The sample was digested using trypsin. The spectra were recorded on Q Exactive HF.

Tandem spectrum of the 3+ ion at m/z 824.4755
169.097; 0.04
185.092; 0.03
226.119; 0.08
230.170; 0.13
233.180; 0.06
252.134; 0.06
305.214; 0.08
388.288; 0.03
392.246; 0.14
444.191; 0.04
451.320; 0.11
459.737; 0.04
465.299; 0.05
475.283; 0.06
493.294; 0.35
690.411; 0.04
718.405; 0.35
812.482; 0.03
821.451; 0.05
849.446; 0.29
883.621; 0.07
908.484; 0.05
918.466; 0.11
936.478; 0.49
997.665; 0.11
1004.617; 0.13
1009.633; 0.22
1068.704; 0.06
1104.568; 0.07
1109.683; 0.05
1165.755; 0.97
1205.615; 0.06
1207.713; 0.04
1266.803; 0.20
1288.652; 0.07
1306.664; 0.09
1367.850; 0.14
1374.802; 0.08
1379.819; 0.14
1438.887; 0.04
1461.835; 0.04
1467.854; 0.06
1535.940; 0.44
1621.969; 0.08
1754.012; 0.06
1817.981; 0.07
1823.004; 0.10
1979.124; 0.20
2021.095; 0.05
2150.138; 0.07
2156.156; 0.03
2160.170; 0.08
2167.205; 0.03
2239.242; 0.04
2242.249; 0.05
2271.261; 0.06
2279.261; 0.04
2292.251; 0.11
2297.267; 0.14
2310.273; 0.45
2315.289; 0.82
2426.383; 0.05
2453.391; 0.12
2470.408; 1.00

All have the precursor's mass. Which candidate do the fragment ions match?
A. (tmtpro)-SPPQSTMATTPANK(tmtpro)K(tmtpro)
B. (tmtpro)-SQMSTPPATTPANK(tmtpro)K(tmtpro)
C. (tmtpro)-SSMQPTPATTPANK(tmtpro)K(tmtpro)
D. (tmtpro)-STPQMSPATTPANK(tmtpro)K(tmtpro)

Choice D, (tmtpro)-STPQMSPATTPANK(tmtpro)K(tmtpro).

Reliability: 0.99
Identified fragments:
1165.755  y5
936.478  b6
1535.940  y9
493.294  b2
718.405  b4
849.446  b5
1979.124  y13
1266.803  y6
1367.850  y7
392.246  b1
451.320  y1
997.665  y3
918.466  b6-H2O
1306.664  b10
226.119  internal PQ
305.214  whole tag
883.621  y2
1104.568  b8
1288.652  b10-H2O
475.283  b2-H2O
1754.012  y11
1205.615  b9
1068.704  y4
821.451  a5
2021.095  b14
908.484  a6
465.299  a2
690.411  a4
444.191  internal PQMS
1438.887  y8
169.097  internal PA
185.092  internal SP